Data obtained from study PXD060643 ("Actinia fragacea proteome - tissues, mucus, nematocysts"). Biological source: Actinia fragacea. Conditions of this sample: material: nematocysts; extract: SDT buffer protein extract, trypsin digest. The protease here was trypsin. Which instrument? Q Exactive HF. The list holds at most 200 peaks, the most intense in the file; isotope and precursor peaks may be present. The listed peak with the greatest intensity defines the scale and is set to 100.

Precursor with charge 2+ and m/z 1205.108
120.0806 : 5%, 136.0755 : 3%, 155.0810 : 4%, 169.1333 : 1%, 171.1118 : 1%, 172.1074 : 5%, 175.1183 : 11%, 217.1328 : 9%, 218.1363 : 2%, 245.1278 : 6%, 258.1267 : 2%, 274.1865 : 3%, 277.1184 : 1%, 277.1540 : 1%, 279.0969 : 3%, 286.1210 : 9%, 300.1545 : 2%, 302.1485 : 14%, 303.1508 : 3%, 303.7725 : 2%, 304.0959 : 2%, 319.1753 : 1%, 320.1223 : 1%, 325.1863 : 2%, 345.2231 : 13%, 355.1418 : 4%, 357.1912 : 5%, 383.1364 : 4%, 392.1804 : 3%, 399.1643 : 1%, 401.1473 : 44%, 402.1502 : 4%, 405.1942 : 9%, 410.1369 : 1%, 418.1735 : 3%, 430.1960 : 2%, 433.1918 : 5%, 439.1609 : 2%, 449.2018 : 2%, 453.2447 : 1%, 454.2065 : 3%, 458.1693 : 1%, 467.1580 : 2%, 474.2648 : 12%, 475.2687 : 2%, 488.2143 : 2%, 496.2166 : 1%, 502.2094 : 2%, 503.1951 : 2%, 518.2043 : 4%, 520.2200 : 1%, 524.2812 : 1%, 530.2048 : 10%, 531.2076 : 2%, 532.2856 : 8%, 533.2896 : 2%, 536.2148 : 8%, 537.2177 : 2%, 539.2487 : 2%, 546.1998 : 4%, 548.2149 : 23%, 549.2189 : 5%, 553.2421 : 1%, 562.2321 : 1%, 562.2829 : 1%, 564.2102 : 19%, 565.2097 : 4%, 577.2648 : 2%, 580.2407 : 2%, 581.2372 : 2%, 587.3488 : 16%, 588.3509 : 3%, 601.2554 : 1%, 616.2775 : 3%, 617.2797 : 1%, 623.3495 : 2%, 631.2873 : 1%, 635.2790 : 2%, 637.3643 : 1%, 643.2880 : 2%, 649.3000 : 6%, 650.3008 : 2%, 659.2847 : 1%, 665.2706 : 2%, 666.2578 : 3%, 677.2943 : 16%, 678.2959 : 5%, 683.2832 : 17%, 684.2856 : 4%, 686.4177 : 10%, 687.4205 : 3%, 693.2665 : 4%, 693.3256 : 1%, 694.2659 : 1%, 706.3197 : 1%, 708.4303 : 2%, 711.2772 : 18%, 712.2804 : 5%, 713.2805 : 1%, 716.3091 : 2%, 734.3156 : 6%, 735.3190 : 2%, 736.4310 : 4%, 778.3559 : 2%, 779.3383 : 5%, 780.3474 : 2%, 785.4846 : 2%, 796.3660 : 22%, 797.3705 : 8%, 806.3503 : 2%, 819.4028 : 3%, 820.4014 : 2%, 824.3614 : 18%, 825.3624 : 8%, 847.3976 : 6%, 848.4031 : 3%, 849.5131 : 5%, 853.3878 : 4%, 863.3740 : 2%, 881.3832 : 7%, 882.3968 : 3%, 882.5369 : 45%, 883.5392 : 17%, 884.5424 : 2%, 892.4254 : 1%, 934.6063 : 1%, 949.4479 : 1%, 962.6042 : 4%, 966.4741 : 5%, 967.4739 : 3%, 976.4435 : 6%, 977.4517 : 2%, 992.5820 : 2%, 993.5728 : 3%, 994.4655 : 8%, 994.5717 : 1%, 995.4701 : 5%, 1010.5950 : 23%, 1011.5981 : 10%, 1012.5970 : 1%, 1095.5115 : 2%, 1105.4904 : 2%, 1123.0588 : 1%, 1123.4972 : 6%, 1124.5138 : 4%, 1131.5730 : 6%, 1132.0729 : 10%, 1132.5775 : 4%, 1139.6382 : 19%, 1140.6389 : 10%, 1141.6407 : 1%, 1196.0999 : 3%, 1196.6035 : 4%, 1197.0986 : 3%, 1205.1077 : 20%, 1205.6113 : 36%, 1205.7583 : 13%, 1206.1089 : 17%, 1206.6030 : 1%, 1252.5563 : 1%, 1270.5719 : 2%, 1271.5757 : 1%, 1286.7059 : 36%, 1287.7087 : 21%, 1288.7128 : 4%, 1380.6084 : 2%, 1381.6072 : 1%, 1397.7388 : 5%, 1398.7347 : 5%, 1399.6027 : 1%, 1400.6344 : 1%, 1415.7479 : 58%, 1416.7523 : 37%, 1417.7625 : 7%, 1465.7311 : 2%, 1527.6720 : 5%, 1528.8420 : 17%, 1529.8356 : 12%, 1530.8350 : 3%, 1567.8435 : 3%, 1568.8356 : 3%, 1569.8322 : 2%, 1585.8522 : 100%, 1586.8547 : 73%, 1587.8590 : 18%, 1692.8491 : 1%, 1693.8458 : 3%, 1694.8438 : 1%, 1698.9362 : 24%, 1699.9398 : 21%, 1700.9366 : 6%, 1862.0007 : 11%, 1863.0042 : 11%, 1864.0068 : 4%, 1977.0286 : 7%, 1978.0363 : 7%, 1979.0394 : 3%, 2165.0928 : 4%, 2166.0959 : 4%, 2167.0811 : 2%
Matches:
1. FPGMDYIGIEFEQPVVVE(+14.02)AVR - 0.40
Observed mass: 2408.201 Da
Marked peaks: 175.1183 [y1], 274.1865 [y2], 345.2231 [y3], 587.3488 [y5], 686.4177 [y6], 785.4846 [y7], 882.5369 [y8], 1010.5950 [y9], 1139.6382 [y10], 1286.7059 [y11], 1415.7479 [y12], 1528.8420 [y13], 1585.8522 [y14], 1698.9362 [y15], 1862.0007 [y16], 1977.0286 [y17], 2165.0928 [y19], 1131.5730 [y20^2], 245.1278 [b2], 302.1485 [b3], 433.1918 [b4], 548.2149 [b5], 711.2772 [b6], 824.3614 [b7], 881.3832 [b8], 994.4655 [b9], 1270.5719 [b11], 1527.6720 [b13], 992.5820 [y9-18], 993.5728 [y9-17], 1397.7388 [y12-18], 1567.8435 [y14-18], 1568.8356 [y14-17], 1123.0588 [y20-17^2], 530.2048 [b5-18], 693.2665 [b6-18], 806.3503 [b7-18], 863.3740 [b8-18], 1105.4904 [b10-18], 1252.5563 [b11-18], 217.1328 [a2], 405.1942 [a4], 520.2200 [a5], 683.2832 [a6], 796.3660 [a7], 853.3878 [a8], 966.4741 [a9], 1196.0999 [precursor-18^2], 1205.1077 [precursor^2], 155.0810 [int PG], 171.1118 [int IG], 277.1184 [int EF], 277.1540 [int YI], 279.0969 [int DY], 286.1210 [int PGM], 300.1545 [int GIE], 304.0959 [int GMD], 325.1863 [int QPV], 392.1804 [int DYI], 401.1473 [int PGMD], 410.1369 [int MDY], 449.2018 [int DYIG], 467.1580 [int GMDY], 564.2102 [int PGMDY], 677.2943 [int PGMDYI], 120.0806 [immonium F], 136.0755 [immonium Y], 218.1363 [a2 M+1], 303.1508 [b3 M+1], 402.1502 [int PGMD M+1], 531.2076 [b5-18 M+1], 549.2189 [b5 M+1], 565.2097 [int PGMDY M+1], 588.3509 [y5 M+1], 678.2959 [int PGMDYI M+1], 684.2856 [a6 M+1], 687.4205 [y6 M+1], 694.2659 [b6-18 M+1], 712.2804 [b6 M+1], 713.2805 [b6 M+2], 797.3705 [a7 M+1], 825.3624 [b7 M+1], 883.5392 [y8 M+1], 884.5424 [y8 M+2], 967.4739 [a9 M+1], 994.5717 [y9-17 M+1], 995.4701 [b9 M+1], 1011.5981 [y9 M+1], 1012.5970 [y9 M+2], 1132.0729 [y20^2 M+1], 1132.5775 [y20^2 M+2], 1140.6389 [y10 M+1], 1141.6407 [y10 M+2], 1196.6035 [precursor-18^2 M+1], 1197.0986 [precursor-18^2 M+2], 1205.6113 [precursor^2 M+1], 1206.1089 [precursor^2 M+2], 1206.6030 [precursor^2 M+3], 1271.5757 [b11 M+1], 1287.7087 [y11 M+1], 1288.7128 [y11 M+2], 1398.7347 [y12-18 M+1], 1416.7523 [y12 M+1], 1417.7625 [y12 M+2], 1529.8356 [y13 M+1], 1530.8350 [y13 M+2], 1569.8322 [y14-17 M+1], 1586.8547 [y14 M+1], 1587.8590 [y14 M+2], 1699.9398 [y15 M+1], 1700.9366 [y15 M+2], 1863.0042 [y16 M+1], 1864.0068 [y16 M+2], 1978.0363 [y17 M+1], 1979.0394 [y17 M+2], 2166.0959 [y19 M+1], 2167.0811 [y19 M+2]